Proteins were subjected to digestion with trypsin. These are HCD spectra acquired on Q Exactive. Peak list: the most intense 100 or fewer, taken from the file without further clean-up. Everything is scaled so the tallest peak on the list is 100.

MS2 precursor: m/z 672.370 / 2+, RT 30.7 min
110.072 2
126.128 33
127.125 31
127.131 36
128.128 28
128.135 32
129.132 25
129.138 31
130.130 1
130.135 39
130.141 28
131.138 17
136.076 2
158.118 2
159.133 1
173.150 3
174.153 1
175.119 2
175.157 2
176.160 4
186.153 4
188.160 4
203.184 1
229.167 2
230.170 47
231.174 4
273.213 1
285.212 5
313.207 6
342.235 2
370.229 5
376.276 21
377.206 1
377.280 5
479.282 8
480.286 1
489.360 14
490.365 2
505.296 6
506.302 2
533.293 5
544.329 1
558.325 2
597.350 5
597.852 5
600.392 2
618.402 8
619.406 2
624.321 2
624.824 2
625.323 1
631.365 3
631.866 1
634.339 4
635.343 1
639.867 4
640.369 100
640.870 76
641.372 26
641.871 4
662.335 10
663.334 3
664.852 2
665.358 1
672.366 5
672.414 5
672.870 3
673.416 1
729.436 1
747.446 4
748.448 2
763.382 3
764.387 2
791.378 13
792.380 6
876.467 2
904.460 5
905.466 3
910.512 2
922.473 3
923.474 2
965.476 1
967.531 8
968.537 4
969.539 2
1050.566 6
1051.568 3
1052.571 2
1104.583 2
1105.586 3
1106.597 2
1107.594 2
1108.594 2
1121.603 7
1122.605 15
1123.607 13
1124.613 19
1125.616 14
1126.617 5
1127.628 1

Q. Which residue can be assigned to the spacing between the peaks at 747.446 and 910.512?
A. Delta = 163.066; match: tyrosine (Y) (residue mass 163.063).

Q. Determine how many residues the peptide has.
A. The peptide is 7 residues long.

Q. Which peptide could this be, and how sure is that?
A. [+229.1629]-M[+15.9949]GYEELK[+229.1629] (confident)

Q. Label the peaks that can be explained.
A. 126.128 -> reporter, 127.125 -> reporter, 127.131 -> reporter, 128.128 -> reporter, 128.135 -> reporter, 129.132 -> reporter, 129.138 -> reporter, 130.130 -> reporter, 130.135 -> reporter, 130.141 -> reporter, 131.138 -> reporter, 136.076 -> immonium Y, 230.170 -> cleaved tag, 231.174 -> cleaved tag iso1, 370.229 -> b2-CH4SO, 376.276 -> y1, 377.206 -> b1, 377.280 -> y1 iso1, 489.360 -> y2, 490.365 -> y2 iso1, 533.293 -> b3-CH4SO, 600.392 -> y3-H2O, 618.402 -> y3, 619.406 -> y3 iso1, 640.369 -> prec-CH4SO 2+, 640.870 -> prec-CH4SO 2+ iso1, 641.372 -> prec-CH4SO 2+ iso2, 641.871 -> prec-CH4SO 2+ iso3, 662.335 -> b4-CH4SO, 663.334 -> b4-CH4SO iso1, 672.366 -> prec 2+, 672.870 -> prec 2+ iso1, 729.436 -> y4-H2O, 747.446 -> y4, 748.448 -> y4 iso1, 791.378 -> b5-CH4SO, 792.380 -> b5-CH4SO iso1, 904.460 -> b6-CH4SO, 905.466 -> b6-CH4SO iso1, 910.512 -> y5, 967.531 -> y6, 968.537 -> y6 iso1, 969.539 -> y6 iso2